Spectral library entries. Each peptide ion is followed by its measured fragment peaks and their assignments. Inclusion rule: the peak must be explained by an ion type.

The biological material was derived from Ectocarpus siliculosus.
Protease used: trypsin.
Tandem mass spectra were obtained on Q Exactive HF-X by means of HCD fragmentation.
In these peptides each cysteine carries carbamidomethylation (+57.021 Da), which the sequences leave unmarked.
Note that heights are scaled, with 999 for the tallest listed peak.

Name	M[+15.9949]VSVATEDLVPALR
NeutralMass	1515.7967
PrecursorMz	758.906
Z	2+
"mass/charge","Height","ion"
"1270.705","428","y12"
"1183.670","192","y11"
"1084.602","668","y10"
"1013.565","417","y9"
"912.515","175","y8"
"783.475","173","y7"
"668.449","181","y6"
"555.364","141","y5"
"504.248","53","b5"
"456.294","681","y4"
"439.271","60","y4-NH3"
"433.215","69","b4"
"415.201","207","b4-H2O"
"334.142","303","b3"
"316.132","248","b3-H2O"
"270.145","72","b3-CH4SO"
"247.111","640","b2"
"229.118","181","internal DL"
"219.117","999","a2"
"201.124","72","internal DL-CO"
"187.108","88","internal VS"
"183.114","111","b2-CH4SO"
"175.119","346","y1"
"171.113","100","internal VA"
"143.118","103","internal VA-CO"
//
Estimated probability: 99%

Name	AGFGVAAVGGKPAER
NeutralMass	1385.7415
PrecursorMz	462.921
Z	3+
"mass/charge","Height","ion"
"955.537","74","y10"
"884.496","76","y9"
"813.458","139","y8"
"714.390","403","y7"
"657.367","74","y6"
"629.853","35","y13^2"
"556.315","252","y12^2"
"527.806","70","y11^2"
"478.270","299","y10^2"
"472.252","220","y4"
"442.751","119","y9^2"
"407.233","136","y8^2"
"357.700","90","y7^2"
"333.155","36","b4"
"304.165","33","y2"
"299.172","145","internal GVAA"
"262.118","50","internal GFG"
"242.152","60","internal VAA"
"228.135","147","internal GVA"
"205.097","85","internal GF"
"186.124","32","internal GK"
"177.102","116","internal GF-CO"
"175.119","141","y1"
"171.113","42","internal VA"
"157.097","80","internal GV"
"143.118","58","internal VA-CO"
"143.082","33","internal AA"
"129.103","361","internal GV-CO"
"129.066","90","b2"
"120.081","999","Imm-F"
"102.056","40","Imm-E"
"101.072","53","a2"
//
Estimated probability: 99%